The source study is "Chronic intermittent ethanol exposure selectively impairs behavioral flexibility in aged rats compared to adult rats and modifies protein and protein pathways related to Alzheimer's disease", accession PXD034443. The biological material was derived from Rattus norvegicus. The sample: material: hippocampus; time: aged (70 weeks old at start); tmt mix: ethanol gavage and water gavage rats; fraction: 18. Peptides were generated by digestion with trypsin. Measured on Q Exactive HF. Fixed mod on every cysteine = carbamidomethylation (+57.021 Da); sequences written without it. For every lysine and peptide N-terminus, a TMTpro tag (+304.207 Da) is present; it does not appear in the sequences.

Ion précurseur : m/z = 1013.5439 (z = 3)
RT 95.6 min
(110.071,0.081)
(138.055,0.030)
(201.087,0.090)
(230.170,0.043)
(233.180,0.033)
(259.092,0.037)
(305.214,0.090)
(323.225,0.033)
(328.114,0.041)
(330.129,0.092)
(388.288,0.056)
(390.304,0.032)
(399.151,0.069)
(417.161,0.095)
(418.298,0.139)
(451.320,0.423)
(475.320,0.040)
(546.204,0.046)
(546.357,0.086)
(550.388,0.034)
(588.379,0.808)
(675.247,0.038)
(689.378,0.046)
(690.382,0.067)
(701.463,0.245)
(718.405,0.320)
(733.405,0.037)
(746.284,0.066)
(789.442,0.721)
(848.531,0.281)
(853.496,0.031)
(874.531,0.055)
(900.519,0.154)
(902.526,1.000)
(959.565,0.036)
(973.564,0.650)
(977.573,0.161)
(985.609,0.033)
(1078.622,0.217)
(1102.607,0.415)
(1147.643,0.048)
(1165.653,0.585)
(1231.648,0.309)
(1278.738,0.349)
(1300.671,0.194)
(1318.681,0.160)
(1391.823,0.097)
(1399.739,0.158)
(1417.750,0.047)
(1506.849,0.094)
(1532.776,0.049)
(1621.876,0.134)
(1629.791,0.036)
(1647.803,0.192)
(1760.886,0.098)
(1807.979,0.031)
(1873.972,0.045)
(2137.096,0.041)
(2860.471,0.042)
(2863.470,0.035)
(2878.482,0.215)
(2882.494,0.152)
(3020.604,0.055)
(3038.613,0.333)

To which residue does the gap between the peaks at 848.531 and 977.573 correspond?
The gap is 129.042, which matches glutamate (E), residue mass 129.043.

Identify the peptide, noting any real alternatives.
LGAGDAIAEESVDDIISTEFIHK, probability 0.99

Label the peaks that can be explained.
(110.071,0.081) imm(H)
(138.055,0.030) ?
(201.087,0.090) AE internal
(230.170,0.043) ?
(233.180,0.033) ?
(259.092,0.037) EE internal
(305.214,0.090) whole tag
(323.225,0.033) ?
(328.114,0.041) ?
(330.129,0.092) AEE internal
(388.288,0.056) ?
(390.304,0.032) a1
(399.151,0.069) ?
(417.161,0.095) AEES internal
(418.298,0.139) b1
(451.320,0.423) y1
(475.320,0.040) b2
(546.204,0.046) ?
(546.357,0.086) b3
(550.388,0.034) ?
(588.379,0.808) y2
(675.247,0.038) ?
(689.378,0.046) ?
(690.382,0.067) ?
(701.463,0.245) y3
(718.405,0.320) b5
(733.405,0.037) ?
(746.284,0.066) ?
(789.442,0.721) b6
(848.531,0.281) y4
(853.496,0.031) ?
(874.531,0.055) a7
(900.519,0.154) ?
(902.526,1.000) b7
(959.565,0.036) y5-H2O
(973.564,0.650) b8
(977.573,0.161) y5
(985.609,0.033) ?
(1078.622,0.217) y6
(1102.607,0.415) b9
(1147.643,0.048) y7-H2O
(1165.653,0.585) y7
(1231.648,0.309) b10
(1278.738,0.349) y8
(1300.671,0.194) b11-H2O
(1318.681,0.160) b11
(1391.823,0.097) y9
(1399.739,0.158) b12-H2O
(1417.750,0.047) b12
(1506.849,0.094) y10
(1532.776,0.049) b13
(1621.876,0.134) y11
(1629.791,0.036) b14-H2O
(1647.803,0.192) b14
(1760.886,0.098) b15
(1807.979,0.031) y13
(1873.972,0.045) b16
(2137.096,0.041) y16
(2860.471,0.042) ?
(2863.470,0.035) ?
(2878.482,0.215) ?
(2882.494,0.152) ?
(3020.604,0.055) ?
(3038.613,0.333) p

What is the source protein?
Mitoguardin 1 (Miga1, A0A0G2K2T2), residues 213 to 235 (shared; other genes: 1).

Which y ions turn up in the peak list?
y1, y2, y3, y4, y5, y6, y7, y8, y9, y10, y11, y13 and y16.